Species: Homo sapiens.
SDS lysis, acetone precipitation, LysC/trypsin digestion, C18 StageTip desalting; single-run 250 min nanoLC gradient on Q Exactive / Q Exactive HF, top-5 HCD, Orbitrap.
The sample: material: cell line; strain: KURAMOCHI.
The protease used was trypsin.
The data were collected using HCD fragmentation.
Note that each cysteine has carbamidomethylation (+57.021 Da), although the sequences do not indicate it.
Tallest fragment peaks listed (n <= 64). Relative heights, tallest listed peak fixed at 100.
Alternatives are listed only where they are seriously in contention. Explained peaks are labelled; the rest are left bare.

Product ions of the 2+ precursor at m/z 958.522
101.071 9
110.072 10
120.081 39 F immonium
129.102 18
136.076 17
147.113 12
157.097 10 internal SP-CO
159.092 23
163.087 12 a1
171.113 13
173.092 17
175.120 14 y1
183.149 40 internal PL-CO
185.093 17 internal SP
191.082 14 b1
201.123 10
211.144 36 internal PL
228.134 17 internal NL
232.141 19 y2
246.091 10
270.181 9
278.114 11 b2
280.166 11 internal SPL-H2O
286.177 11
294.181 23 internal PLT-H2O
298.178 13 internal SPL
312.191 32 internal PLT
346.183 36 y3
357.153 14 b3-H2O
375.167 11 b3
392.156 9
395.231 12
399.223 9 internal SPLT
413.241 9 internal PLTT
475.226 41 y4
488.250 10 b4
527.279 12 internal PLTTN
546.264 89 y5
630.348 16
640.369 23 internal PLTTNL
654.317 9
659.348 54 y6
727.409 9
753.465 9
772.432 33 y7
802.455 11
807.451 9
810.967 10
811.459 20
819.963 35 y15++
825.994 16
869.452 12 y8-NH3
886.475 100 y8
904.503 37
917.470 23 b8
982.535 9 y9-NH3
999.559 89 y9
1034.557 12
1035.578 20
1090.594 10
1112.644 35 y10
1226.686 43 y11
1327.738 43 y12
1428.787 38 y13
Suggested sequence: (carb)-FSPLTTNLINLLAENGR, very strong
Modifications: carbamylation on the N-terminus
Molecular formula: C84H138N24O27
Theoretical neutral mass: 1915.0163 Da
Intensity explained: 75%
Cleavages seen: 16 of 16
From protein: ATP synthase peripheral stalk subunit OSCP, mitochondrial (ATP5PO, P48047)
Location: 101-117
Species: Homo sapiens
Observed mass: 1915.029 Da